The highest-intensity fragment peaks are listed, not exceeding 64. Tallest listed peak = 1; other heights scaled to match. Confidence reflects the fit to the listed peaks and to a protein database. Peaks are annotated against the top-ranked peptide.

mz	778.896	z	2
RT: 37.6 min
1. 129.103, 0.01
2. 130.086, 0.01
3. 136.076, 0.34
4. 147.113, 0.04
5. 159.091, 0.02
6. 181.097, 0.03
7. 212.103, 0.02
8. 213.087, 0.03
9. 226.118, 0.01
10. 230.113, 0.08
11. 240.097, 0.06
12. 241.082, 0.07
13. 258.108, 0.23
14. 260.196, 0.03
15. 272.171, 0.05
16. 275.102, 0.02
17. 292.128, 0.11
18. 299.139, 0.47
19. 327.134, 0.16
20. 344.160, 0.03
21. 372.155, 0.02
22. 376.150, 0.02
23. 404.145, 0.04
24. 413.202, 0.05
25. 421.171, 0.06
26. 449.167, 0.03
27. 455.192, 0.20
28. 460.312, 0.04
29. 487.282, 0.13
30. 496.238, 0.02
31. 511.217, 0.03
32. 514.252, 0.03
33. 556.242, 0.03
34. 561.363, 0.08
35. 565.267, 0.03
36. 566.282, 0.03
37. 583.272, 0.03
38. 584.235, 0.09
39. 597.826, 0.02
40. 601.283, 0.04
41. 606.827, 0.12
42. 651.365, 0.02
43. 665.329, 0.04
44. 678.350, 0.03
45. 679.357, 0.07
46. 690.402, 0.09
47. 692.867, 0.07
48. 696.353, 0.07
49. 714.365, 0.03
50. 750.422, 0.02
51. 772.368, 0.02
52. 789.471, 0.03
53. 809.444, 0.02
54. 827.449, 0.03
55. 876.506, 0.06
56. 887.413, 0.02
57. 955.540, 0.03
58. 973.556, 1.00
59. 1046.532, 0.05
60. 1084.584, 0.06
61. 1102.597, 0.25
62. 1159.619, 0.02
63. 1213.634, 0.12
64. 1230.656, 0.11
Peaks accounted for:
m/z 147.113: y1 +K
m/z 260.196: y2 +I
m/z 460.312: y4 +SI
m/z 561.363: y5 +T
m/z 690.402: y6 +E
m/z 789.471: y7 +V
m/z 876.506: y8 +S
m/z 973.556: y9 +P
m/z 487.282: y9++
m/z 1102.597: y10 +E
m/z 1230.656: y11 +Q
m/z 327.134: b2 +YY
m/z 455.192: b3 +Q
m/z 584.235: b4 +E
m/z 129.103: y1-H2O
m/z 130.086: y1-NH3
m/z 955.540: y9-H2O
m/z 1084.584: y10-H2O
m/z 1213.634: y11-NH3
m/z 606.827: y11-H2O++
m/z 299.139: a2
m/z 556.242: a4
m/z 230.113: internal QE-CO
m/z 240.097: internal QE-H2O
m/z 258.108: internal QE
m/z 292.128: internal YQ
m/z 413.202: internal EPSV
m/z 421.171: internal YQE
m/z 514.252: internal PSVET
m/z 601.283: internal PSVETS
m/z 136.076: imm Y
Best match: YYQEPSVETSIIK [almost certain, 99%]
PTMs: none
Elemental formula: C71H109N15O24
Bond coverage: 10 of 12
Protein: Calpain-13 (CAPN13, Q6MZZ7)
Residues: 3-15
Measured neutral mass: 1555.777 Da

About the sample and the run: Taxonomy: Homo sapiens. Fragmentation technique: HCD.